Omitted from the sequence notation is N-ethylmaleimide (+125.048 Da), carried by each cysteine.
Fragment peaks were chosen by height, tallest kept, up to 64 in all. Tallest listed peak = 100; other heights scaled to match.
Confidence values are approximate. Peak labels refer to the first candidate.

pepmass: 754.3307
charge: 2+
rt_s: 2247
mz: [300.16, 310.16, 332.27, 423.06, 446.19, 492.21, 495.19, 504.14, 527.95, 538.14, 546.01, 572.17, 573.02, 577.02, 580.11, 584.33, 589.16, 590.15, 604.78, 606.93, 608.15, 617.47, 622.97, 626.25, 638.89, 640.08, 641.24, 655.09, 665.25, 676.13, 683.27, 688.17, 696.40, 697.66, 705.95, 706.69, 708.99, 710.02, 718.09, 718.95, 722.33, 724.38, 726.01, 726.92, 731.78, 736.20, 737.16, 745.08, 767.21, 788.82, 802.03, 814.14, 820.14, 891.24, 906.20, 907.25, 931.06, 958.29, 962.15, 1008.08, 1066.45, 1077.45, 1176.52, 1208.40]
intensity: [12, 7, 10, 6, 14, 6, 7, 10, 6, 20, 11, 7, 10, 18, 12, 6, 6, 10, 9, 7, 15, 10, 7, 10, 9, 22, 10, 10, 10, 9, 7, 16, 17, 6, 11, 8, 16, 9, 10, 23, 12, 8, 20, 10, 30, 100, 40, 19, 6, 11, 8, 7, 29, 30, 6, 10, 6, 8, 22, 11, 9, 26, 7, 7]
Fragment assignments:
mz,ion
891.24,y8+
820.14,y7+
1077.45,y10+
962.15,y9+
640.08,y12++
745.08,precursor-H2O++
577.02,y5+
688.17,b7+
446.19,y4+ or y8++
300.16,b3+
546.01,b5+
705.95,y6+
332.27,y3+
604.78,y11++
802.03,b8+
1208.40,y11+
1176.52,b11+
527.95,b5-H2O+
697.66,y13++
931.06,b9+
589.16,a6+
Proposed peptide: IDAMDAANEMNNAK - 99%
PTMs: none
Formula: C59H98N18O24S2
Calculated mass: 1506.6443 Da
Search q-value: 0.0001
Precursor neutral mass: 1506.647 Da
Order not shown by the fragments: M10-N11, N12-K14

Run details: The enzyme used for digestion was trypsin. Run on Orbitrap Fusion Lumos, fragmented with CID. Fragment m/z values are accurate only to about 0.5.